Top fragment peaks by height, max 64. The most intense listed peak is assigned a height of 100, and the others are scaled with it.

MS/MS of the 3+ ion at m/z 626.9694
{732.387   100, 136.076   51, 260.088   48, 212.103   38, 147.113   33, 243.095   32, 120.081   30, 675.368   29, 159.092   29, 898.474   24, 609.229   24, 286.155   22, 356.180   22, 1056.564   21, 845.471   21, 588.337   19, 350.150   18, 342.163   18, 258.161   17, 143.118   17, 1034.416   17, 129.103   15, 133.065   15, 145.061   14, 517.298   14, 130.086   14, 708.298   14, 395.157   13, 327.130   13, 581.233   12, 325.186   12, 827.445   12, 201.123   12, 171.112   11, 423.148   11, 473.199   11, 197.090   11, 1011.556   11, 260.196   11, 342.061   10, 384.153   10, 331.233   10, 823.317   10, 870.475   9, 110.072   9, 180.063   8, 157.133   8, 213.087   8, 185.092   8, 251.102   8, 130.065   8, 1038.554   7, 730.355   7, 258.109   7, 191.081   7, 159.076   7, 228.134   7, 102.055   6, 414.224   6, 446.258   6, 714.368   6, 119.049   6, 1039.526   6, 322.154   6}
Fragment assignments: 129.10 y(1)-H2O, 130.09 y(1)-NH3, 136.08 imm Y, 143.12 internal LG-CO, 145.06 b(2), 147.11 y(1), 159.08 internal SA, 159.09 imm W, 171.11 internal LG, 185.09 internal DP-CO, 212.10 internal PN, 213.09 internal DP, 228.13 internal NL, 258.11 internal AAD, 260.09 b(3), 260.20 y(2), 286.16 y(6)-NH3^2, 322.15 internal YW-CO, 325.19 internal PNL, 327.13 internal DPN, 331.23 y(3), 350.15 internal YW, 395.16 a(4), 423.15 b(4), 446.26 y(4), 517.30 y(5), 581.23 a(5), 588.34 y(6), 609.23 b(5), 675.37 y(7), 708.30 b(6), 714.37 y(8)-H2O, 732.39 y(8), 823.32 b(7), 845.47 y(9), 1034.42 b(9), 1038.55 y(11)-H2O, 1039.53 y(11)-NH3, 1056.56 y(11)
Leading candidate: SGDYWVDPNLGSAADAIK
Confidence: 99%
PTMs: none | Chemical formula: C83H123N21O29 | Monoisotopic mass: 1877.8796 Da | Bond coverage: 15 of 17 | From protein: Collagen type II, alpha 1 (col2a1a, Q2LDA1) | Protein positions: 1299-1316 | Neutral mass: 1877.886 Da | Residues the ladder does not order: S1-G2, P8-N9

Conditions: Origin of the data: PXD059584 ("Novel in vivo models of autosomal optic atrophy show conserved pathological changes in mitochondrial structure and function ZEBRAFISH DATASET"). This one is from Danio rerio. Sample details: material: larval heads. Digested with trypsin. MS used: Q Exactive. Multiply charged fragments may be listed at their singly charged m/z, since the data were charge-deconvoluted.